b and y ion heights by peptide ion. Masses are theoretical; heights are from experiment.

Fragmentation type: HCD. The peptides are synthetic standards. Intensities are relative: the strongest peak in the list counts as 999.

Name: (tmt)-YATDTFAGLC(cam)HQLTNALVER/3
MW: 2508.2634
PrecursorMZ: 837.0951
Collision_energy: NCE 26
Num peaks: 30
175.119 500 y1
393.234 152 b1
403.230 130 y3
516.314 119 y4
590.825 684 y10^2
670.841 706 y11^2
680.345 391 b4
701.394 239 y6
727.383 185 y12^2
733.850 510 b11^2
755.893 304 y13^2
781.393 163 b5
791.412 250 y14^2
797.880 999 b12^2
802.442 630 y7
854.422 652 b13^2
904.946 217 b14^2
928.461 250 b6
961.967 217 b15^2
997.486 185 b16^2
999.498 239 b7
1043.584 727 y9
1054.028 261 b17^2
1056.520 532 b8
1103.562 239 b18^2
1168.083 271 b19^2
1169.604 391 b9
1180.643 521 y10
1329.635 489 b10
1340.674 326 y11

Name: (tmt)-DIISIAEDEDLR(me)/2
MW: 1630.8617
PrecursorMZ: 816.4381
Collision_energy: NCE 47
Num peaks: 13
189.135 480 y1
302.219 839 y2
345.197 999 b1
417.246 30 y3
458.281 330 b2
546.288 50 y4
571.365 140 b3
658.397 180 b4
661.315 10 y5
771.481 30 b5
842.518 20 b6
1061.511 10 y9
1086.588 10 b8

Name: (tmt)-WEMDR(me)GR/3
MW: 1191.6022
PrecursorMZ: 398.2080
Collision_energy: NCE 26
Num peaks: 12
175.119 80 y1
201.632 859 y3^2
232.140 120 y2
259.146 90 y4^2
324.666 999 y5^2
389.187 140 y6^2
402.257 70 y3
416.250 190 b1
481.242 60 b5^2
545.292 719 b2
676.333 60 b3
791.360 310 b4

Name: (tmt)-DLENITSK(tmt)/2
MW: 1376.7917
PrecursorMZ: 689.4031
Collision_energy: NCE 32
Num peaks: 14
345.197 939 b1
376.276 390 y1
458.281 420 b2
463.308 509 y2
564.355 999 y3
587.324 749 b3
677.440 360 y4
701.367 879 b4
791.482 629 y5
814.451 609 b5
915.498 290 b6
920.525 380 y6
1002.531 150 b7
1033.609 450 y7

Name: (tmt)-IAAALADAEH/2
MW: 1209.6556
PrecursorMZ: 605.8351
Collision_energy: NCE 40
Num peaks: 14
156.077 999 y1
285.119 60 y2
343.254 210 b1
356.156 50 y3
414.291 210 b2
471.183 20 y4
485.328 300 b3
542.221 20 y5
556.366 599 b4
669.450 240 b5
740.487 70 b6
855.514 290 b7
926.551 50 b8
1055.593 20 b9

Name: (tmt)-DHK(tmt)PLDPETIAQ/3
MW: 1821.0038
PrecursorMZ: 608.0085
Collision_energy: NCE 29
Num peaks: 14
147.076 360 y1
218.114 310 y2
331.198 10 y3
345.197 60 b1
420.261 120 b3^2
482.256 10 b2
525.329 60 b5^2
582.843 999 b6^2
631.369 10 b7^2
695.890 130 b8^2
746.414 200 b9^2
802.956 80 b10^2
838.475 60 b11^2
1164.678 20 b6